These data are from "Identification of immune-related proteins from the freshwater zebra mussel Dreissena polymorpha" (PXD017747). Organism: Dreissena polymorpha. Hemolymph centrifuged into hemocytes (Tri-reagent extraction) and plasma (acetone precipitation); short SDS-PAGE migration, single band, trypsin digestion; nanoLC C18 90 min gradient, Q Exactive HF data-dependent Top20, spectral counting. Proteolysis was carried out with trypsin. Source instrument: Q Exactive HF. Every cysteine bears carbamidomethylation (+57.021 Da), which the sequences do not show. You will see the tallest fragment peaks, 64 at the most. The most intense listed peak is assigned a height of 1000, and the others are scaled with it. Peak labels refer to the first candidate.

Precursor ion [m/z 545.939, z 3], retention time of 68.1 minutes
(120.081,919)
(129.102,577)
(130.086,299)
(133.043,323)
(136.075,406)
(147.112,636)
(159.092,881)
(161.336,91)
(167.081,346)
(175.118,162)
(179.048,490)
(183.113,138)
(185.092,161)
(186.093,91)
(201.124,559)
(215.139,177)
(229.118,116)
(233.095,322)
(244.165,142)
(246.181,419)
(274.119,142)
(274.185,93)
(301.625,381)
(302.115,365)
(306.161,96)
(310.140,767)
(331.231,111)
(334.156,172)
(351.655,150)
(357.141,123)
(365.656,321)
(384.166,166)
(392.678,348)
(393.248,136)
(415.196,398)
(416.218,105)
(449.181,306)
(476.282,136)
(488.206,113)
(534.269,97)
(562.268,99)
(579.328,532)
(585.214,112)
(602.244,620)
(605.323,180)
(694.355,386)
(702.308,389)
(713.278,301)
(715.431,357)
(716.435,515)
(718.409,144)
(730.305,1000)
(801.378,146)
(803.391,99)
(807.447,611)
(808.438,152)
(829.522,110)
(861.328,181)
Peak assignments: b6 730.31, imm F 120.08, imm W 159.09, y1 147.11, b5 602.24, y6 807.45, y1-H2O 129.10, internal LD-CO 201.12, y4 579.33, y2 246.18, internal LDW 415.20, a6 702.31, y5 694.36, b5²⁺ 301.63, internal DW 302.12, a1 133.04, b6²⁺ 365.66, internal DWF 449.18, b6-NH3 713.28, y1-NH3 130.09, internal WF 334.16, internal DW-CO 274.12, y3 393.25, b6-NH3²⁺ 357.14, internal LD 229.12, b4 488.21, b5-NH3 585.21, internal LDWF 562.27, internal WF-CO 306.16
ID: CNRGNQVLDWFVK
Match probability: 99%
Next best: nothing close
Explained intensity: 64%
Backbone bonds with an ion: 9 of 12
Protein: Granulins domain-containing protein (DPMN_059675, A0A9D4C4F7)
Stretches of unproven order: C1-G4